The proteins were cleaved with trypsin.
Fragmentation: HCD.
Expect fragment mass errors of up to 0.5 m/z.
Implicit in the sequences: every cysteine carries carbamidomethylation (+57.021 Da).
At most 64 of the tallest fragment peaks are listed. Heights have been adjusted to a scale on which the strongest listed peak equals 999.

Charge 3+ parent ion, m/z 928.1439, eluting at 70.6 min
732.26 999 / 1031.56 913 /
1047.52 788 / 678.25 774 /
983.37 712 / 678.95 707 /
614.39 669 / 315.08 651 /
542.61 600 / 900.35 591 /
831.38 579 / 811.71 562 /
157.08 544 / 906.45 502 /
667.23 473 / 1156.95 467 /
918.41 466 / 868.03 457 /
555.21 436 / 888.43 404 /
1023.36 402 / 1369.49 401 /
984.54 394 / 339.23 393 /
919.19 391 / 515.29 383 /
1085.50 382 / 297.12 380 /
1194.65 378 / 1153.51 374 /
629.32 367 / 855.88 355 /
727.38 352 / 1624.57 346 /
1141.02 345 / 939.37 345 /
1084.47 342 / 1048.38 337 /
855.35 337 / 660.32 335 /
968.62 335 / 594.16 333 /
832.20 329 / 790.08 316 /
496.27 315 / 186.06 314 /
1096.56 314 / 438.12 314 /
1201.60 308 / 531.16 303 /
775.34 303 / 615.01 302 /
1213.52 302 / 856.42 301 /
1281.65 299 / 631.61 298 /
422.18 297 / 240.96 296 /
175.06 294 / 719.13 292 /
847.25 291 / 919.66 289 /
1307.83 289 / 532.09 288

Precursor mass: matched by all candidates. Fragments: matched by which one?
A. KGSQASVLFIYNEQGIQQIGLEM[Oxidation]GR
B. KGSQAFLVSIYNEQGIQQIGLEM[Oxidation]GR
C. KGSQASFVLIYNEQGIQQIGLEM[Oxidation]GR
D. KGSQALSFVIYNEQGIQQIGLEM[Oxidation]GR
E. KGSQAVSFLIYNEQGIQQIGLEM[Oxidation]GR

KGSQAFLVSIYNEQGIQQIGLEM[Oxidation]GR, candidate B. Compare the matched b and y ions: 12 for A, 14 for B, 12 for C, 12 for D and 12 for E.

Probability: 0.99
Marked peaks: 732.26 b7 | 1031.56 b10 | 1047.52 y9 | 678.25 y6 | 831.38 b8 | 811.71 b15 2+ | 157.08 y1-H2O | 918.41 b9 | 1194.65 b11 | 1048.38 y9 iso1 | 832.20 b8 iso1 | 186.06 b2 | 175.06 y1 | 719.13 b13 2+